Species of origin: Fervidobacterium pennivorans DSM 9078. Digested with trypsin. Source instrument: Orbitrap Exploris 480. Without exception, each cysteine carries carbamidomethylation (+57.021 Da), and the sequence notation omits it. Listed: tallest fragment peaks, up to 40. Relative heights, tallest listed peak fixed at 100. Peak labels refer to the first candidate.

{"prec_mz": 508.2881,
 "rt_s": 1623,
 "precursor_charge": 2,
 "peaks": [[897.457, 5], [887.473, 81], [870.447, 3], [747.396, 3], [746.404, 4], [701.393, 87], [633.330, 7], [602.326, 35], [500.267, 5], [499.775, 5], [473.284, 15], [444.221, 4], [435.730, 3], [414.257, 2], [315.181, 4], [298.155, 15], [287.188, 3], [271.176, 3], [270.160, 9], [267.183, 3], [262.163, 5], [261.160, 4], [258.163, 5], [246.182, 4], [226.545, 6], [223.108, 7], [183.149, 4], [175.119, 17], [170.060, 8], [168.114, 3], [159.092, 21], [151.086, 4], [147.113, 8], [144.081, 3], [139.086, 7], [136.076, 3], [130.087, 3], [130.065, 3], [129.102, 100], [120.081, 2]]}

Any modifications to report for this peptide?
No, none to report.

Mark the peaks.
159.092 is imm(W); 175.119 is y1; 271.176 is y2-NH3; 287.188 is a2; 298.155 is b2-NH3; 315.181 is b2; 435.730 is y7-NH3++; 473.284 is y4; 499.775 is prec-NH3++; 602.326 is y5; 701.393 is y6; 870.447 is y7-NH3; 887.473 is y7

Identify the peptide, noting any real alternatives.
  KWVEANIR (99%)

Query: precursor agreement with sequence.
The calculated m/z is 508.2878, so the error is +0.6 ppm.

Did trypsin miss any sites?
It contains 1, located after K1.

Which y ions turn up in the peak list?
y1, y4, y5, y6 and y7.

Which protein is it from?
Uridine kinase (Ferpe_0373, H9UAH0), residues 130 to 137.